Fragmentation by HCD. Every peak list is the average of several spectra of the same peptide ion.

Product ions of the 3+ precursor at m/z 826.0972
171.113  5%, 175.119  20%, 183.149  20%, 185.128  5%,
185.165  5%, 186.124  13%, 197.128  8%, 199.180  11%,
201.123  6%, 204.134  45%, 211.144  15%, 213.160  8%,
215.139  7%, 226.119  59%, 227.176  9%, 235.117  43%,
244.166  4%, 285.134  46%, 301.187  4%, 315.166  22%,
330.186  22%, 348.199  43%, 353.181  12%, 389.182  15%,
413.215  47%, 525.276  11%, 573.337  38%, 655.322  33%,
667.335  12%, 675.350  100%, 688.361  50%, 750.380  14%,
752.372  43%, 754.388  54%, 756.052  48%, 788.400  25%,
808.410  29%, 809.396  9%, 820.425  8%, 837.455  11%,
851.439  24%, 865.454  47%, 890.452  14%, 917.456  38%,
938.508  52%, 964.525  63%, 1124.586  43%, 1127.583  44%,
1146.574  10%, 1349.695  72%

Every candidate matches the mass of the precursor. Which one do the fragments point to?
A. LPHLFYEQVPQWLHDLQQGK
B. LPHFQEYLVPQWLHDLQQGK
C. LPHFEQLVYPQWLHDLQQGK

The answer is C, LPHFEQLVYPQWLHDLQQGK.

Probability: 0.99
Marked peaks:
204.134  y2
573.337  y5
688.361  y6
413.215  y7 2+
938.508  y8
1124.586  y9
1349.695  y11
675.350  y11 2+
756.052  y18 3+
788.400  y19 3+
211.144  b2
348.199  b3
752.372  b6
865.454  b7
964.525  b8
1127.583  b9
186.124  y2-H2O
315.166  y3-NH3
183.149  a2
837.455  a7
820.425  parent-NH3 3+
185.165  int LV-CO
213.160  int LV
226.119  int PQ
235.117  int PH
285.134  int HF
389.182  int YPQ
525.276  int PQWL